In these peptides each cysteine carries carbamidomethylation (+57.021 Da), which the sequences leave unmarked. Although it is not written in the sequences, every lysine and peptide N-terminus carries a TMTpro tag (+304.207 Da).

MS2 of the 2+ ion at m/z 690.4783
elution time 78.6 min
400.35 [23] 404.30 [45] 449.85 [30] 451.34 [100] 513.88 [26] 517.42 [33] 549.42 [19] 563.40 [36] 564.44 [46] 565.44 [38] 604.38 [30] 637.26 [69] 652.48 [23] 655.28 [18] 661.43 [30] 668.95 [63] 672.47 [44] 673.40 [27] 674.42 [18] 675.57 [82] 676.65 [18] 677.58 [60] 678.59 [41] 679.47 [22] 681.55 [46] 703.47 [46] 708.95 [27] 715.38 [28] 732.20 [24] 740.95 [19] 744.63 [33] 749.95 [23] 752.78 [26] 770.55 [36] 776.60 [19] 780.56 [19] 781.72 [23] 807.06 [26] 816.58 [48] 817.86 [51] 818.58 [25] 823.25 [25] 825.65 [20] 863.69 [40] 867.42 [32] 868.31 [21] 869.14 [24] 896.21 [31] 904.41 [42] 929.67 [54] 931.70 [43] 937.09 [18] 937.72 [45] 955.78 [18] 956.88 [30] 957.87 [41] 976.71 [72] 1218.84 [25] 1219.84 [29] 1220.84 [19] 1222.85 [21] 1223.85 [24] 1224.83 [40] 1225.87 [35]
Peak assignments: b_1 = 404.30, y_1 = 451.34, b_2 = 517.42, y_2 = 564.44, b_3 = 604.38, y_3 = 677.58, precursor-H2O^2 = 681.55, b_4 = 703.47, y_4 = 776.60, b_5 = 816.58, y_5 = 863.69, b_6 = 929.67, y_6 = 976.71
Best candidate: VLSVLIK
How sure: 0.90
Lower-ranked matches: VLSVIIK (prob. 0.10)
Mass alone cannot separate the I and L versions.
Modifications: only the fixed ones; Elemental formula: C53[13C]14H120N10[15N]4O15; Theoretical neutral mass: 1378.9409 Da; Explained intensity: 29%; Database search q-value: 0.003; Observed mass: 1378.942 Da; Order not shown by the fragments: none

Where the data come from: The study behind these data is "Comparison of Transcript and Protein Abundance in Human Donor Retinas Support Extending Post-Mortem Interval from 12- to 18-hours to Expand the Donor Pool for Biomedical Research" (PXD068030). The specimen is from Homo sapiens. The peptides result from digestion with trypsin. The mass spectrometer used was Orbitrap Eclipse, with CID as the fragmentation method. Fragment tolerance: 0.5 m/z.